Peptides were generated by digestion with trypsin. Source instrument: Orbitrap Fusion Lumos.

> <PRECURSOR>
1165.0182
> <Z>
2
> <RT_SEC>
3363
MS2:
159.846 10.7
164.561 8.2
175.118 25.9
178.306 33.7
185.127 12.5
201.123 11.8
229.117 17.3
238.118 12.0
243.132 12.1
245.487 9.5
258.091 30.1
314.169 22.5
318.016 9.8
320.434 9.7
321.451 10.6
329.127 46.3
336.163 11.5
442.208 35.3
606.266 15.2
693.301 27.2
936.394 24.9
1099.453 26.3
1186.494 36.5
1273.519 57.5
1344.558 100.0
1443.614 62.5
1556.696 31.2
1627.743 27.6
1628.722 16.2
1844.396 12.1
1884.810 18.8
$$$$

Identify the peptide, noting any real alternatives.
  LDESPC(+57.02)ALVASSYGWSGNMER | 99%

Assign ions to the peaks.
mz,ion
1344.558,y12
1443.614,y13
1273.519,y11
329.127,internal PC(+57.02)A
1186.494,y10
442.208,internal PC(+57.02)AL
1556.696,y14
258.091,internal PC(+57.02)
1627.743,y15
693.301,y6
1099.453,y9
175.118,y1
936.394,y8
1884.810,y17
229.117,b2
606.266,y5
185.127,internal AL
201.123,a2

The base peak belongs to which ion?
Identity of m/z 1344.558: y12 - the last 12 residues (ASSYGWSGNMER), charge 1+.